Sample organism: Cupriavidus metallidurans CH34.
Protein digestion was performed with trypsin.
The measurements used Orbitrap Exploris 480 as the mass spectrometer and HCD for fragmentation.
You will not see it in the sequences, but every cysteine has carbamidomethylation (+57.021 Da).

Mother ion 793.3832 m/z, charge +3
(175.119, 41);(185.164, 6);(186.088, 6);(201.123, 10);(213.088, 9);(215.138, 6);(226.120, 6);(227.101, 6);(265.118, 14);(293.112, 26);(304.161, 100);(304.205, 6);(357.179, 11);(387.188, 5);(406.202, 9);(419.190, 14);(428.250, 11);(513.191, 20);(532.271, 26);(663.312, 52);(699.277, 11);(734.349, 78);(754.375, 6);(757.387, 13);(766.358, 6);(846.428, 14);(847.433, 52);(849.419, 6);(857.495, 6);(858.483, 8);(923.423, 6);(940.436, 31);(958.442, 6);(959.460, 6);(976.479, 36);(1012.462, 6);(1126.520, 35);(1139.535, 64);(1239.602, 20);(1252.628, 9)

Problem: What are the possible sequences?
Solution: VKAEPDNADWIYELAMLDER (firm, 99%)

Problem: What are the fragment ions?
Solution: 304.161 -> y2; 734.349 -> y6; 1139.535 -> y9; 663.312 -> y5; 847.433 -> y7; 175.119 -> y1; 976.479 -> y8; 1126.520 -> b10; 940.436 -> b9; 532.271 -> y4; 293.112 -> internal-YE; 1239.602 -> b11; 513.191 -> internal-PDNAD; 265.118 -> internal-YE-CO; 419.190 -> y3; 428.250 -> b4; 699.277 -> internal-PDNADW; 1252.628 -> y10; 213.088 -> internal-PD; 754.375 -> b7; 849.419 -> b15-H2O^2+; 959.460 -> y8-NH3; 227.101 -> internal-EP; 186.088 -> internal-NA; 766.358 -> b13^2+